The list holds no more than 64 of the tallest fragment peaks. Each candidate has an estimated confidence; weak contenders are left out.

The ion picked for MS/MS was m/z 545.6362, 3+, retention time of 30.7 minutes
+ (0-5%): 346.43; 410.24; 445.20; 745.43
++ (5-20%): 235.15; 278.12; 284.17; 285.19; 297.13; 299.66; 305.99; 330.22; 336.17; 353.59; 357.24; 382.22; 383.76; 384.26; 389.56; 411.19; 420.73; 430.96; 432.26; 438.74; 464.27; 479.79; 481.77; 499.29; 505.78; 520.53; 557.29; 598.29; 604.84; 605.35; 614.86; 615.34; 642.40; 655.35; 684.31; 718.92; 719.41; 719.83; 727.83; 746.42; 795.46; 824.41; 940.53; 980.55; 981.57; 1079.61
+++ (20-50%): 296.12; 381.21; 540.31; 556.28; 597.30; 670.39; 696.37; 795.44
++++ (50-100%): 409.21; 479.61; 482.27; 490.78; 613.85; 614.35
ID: [Gln->pyro-Glu]-QSPIFVGKVVDPTHK
Probability correct: 50%
Alternatives: [Gln->pyro-Glu]-QSPLFVGKVVDPTHK [50%]
Marked peaks (first sequence):
| m/z | ion |
|---|---|
| 278.12 | b3-H2O |
| 284.17 | y2 |
| 285.19 | int. VGK |
| 296.12 | b3 |
| 336.17 | int. PTH |
| 381.21 | a4 |
| 384.26 | int. VGKV |
| 409.21 | b4 |
| 420.73 | b8^2 |
| 464.27 | y4-H2O |
| 479.61 | y13^3 |
| 481.77 | y9-H2O^2 |
| 482.27 | y4 |
| 490.78 | y9^2 |
| 540.31 | y10^2 |
| 556.28 | b5 |
| 597.30 | y5 |
| 604.84 | y11-H2O^2 |
| 613.85 | y11^2 |
| 614.35 | y11^2 isotope |
| 655.35 | b6 |
| 670.39 | y12^2 |
| 696.37 | y6 |
| 718.92 | y13^2 |
| 795.44 | y7 |
| 980.55 | y9 |
| 1079.61 | y10 |

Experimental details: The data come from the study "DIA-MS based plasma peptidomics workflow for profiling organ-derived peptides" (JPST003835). Organism of origin: Mus musculus. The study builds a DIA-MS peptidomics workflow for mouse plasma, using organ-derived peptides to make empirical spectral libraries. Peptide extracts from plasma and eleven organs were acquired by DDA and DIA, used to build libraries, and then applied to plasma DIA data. The analysis was done without digesting the sample with a protease. What were the spectra measured on? timsTOF HT.